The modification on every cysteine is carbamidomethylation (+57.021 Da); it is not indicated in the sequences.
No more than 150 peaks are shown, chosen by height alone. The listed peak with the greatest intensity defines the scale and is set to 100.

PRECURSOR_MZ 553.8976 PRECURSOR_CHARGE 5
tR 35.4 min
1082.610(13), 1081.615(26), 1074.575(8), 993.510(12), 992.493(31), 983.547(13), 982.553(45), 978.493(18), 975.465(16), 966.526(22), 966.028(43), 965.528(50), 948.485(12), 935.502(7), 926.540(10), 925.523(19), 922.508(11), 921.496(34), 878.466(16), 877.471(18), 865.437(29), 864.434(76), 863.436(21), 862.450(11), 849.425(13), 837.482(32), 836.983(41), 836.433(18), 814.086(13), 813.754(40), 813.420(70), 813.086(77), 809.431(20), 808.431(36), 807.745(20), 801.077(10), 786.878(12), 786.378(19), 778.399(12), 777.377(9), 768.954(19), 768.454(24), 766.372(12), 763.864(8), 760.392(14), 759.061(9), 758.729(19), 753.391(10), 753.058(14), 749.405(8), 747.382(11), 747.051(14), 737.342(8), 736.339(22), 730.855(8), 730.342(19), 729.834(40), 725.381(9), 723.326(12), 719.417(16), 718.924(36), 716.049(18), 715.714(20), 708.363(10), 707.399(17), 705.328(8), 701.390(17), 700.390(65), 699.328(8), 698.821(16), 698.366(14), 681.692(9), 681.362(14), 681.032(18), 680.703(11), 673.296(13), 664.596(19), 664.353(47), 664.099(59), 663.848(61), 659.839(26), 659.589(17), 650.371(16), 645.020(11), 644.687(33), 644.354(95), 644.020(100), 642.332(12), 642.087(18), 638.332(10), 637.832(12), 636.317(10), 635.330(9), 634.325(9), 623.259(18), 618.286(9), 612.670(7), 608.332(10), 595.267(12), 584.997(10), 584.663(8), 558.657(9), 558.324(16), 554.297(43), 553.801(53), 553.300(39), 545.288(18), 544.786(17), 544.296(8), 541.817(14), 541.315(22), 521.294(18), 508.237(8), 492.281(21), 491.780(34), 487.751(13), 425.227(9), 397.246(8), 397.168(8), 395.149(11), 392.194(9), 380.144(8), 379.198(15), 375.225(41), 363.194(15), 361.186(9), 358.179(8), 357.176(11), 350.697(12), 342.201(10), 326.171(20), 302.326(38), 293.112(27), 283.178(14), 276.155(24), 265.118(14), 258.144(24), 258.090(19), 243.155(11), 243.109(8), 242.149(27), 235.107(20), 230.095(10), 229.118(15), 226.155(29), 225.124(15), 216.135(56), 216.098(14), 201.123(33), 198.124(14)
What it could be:
1) ISKYESQPCHVELIVGPKPLDVEK, very strong, 99%
Formula: C124H201N31O38S
Calculated monoisotopic mass: 2764.4470 Da
Precursor mass error: +1.7 ppm
Explained intensity: 46%
Cleavages seen: 17 of 23
Measured neutral mass: 2764.452 Da
Peak identities:
m/z 276.155: y2
m/z 375.225: y3
m/z 700.390: y6
m/z 350.697: y6++
m/z 925.523: y8
m/z 982.553: y9
m/z 491.780: y9++
m/z 1081.615: y10
m/z 541.315: y10++
m/z 718.924: y13++
m/z 768.454: y14++
m/z 836.983: y15++
m/z 558.324: y15+++
m/z 965.528: y17++
m/z 644.020: y17+++
m/z 715.714: y19+++
m/z 758.729: y20+++
m/z 813.086: y21+++
m/z 201.123: b2
m/z 708.363: b6
m/z 729.834: b12++
m/z 786.378: b13++
m/z 258.144: y2-H2O
m/z 777.377: b13-H2O++
m/z 283.178: GPK internal
m/z 326.171: PLD internal
m/z 342.201: VEL internal
m/z 361.186: SKY-H2O internal
m/z 379.198: SKY internal
m/z 380.144: YES internal
m/z 395.149: PCH internal
m/z 397.168: CHV internal
m/z 508.237: SKYE internal
m/z 623.259: PCHVE internal
m/z 736.339: PCHVEL internal
m/z 492.281: y9++ isotope
m/z 541.817: y10++ isotope
m/z 558.657: y15+++ isotope
m/z 644.354: y17+++ isotope
m/z 644.687: y17+++ 2nd isotope
m/z 645.020: y17+++ 3rd isotope
m/z 701.390: y6 isotope
m/z 716.049: y19+++ isotope
m/z 730.342: b12++ isotope
m/z 737.342: PCHVEL internal isotope
m/z 759.061: y20+++ isotope
m/z 768.954: y14++ isotope
m/z 786.878: b13++ isotope
m/z 813.420: y21+++ isotope
m/z 813.754: y21+++ 2nd isotope
m/z 814.086: y21+++ 3rd isotope
m/z 837.482: y15++ isotope
m/z 966.028: y17++ isotope
m/z 966.526: y17++ 2nd isotope
m/z 1082.610: y10 isotope

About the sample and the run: The analysed material came from Giardia duodenalis assemblage B. Sample details: strain: WBC6; material: trophozoites; genotype: wild type (untransfected); medium: modified TYI-S-33. enzyme=trypsin. The mass spectrometer used was Q Exactive HF, with HCD as the fragmentation method.